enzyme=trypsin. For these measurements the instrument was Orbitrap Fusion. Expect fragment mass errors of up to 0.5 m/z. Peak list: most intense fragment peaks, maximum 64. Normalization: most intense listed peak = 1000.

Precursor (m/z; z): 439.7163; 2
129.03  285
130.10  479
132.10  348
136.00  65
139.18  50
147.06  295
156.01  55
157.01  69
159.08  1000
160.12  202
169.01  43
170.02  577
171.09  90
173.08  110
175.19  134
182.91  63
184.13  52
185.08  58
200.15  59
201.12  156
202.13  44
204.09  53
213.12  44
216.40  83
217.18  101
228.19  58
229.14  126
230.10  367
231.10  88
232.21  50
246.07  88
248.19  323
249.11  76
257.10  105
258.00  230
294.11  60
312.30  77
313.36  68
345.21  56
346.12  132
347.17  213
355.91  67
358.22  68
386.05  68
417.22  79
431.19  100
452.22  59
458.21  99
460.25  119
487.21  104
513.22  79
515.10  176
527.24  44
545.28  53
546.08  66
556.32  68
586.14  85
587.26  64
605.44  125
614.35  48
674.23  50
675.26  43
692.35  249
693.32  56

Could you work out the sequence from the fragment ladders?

For precursor m/z 439.7163 and charge 2+: neutral mass 877.418 Da.

y series, read from the C-terminus, beginning at water plus a proton (19.018):
y1 147.06: +128.04 = K/Q
y2 248.19: +101.13 = T
y3 347.17: +98.98 = V
y5 605.44: +258.27 = perhaps E + E
y6 692.35: +86.91 = S
What remains between the final y ion and the whole peptide (MH+)? 186.08 = W

Together the steps give WS[gap 258.27]VT(K/Q), with each open stretch written as its mass.

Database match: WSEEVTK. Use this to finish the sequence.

- EE: calculated 258.085, observed 258.27
Total: 877.418 Da calculated, 877.418 Da from the precursor.

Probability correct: 0.98
Matched peaks: 130.10 -> y1-NH3, 248.19 -> y2, 147.06 -> y1, 129.03 -> y1-H2O, 692.35 -> y6, 347.17 -> y3, 605.44 -> y5, 246.07 -> a2, 693.32 -> y6 iso1